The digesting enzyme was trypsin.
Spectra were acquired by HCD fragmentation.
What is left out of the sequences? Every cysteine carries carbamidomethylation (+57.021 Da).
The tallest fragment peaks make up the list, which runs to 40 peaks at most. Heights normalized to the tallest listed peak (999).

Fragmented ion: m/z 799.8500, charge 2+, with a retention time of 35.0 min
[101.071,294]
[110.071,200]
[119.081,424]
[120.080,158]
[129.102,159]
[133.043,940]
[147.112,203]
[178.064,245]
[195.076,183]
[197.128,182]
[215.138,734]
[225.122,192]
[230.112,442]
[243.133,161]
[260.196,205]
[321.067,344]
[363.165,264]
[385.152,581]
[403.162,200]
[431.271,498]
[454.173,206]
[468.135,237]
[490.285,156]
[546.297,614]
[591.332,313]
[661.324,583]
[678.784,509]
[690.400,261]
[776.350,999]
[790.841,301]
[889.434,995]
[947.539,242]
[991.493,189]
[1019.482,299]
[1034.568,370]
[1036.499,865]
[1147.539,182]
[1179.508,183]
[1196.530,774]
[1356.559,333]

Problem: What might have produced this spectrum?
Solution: ELCCFLDDDRQK
Confidence: 99%

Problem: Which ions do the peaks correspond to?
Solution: 101.07 is imm. Q | 120.08 is imm. F | 129.10 is y1-H2O | 133.04 is imm. C(cam) | 147.11 is y1 | 215.14 is a2 | 225.12 is b2-H2O | 243.13 is b2 | 321.07 is internal CC | 385.15 is b3-H2O | 403.16 is b3 | 431.27 is y3 | 468.14 is internal CCF | 546.30 is y4 | 661.32 is y5 | 678.78 is y10++ | 776.35 is y6 | 790.84 is p-H2O++ | 889.43 is y7 | 1019.48 is y8-NH3 | 1036.50 is y8 | 1179.51 is y9-NH3 | 1196.53 is y9 | 1356.56 is y10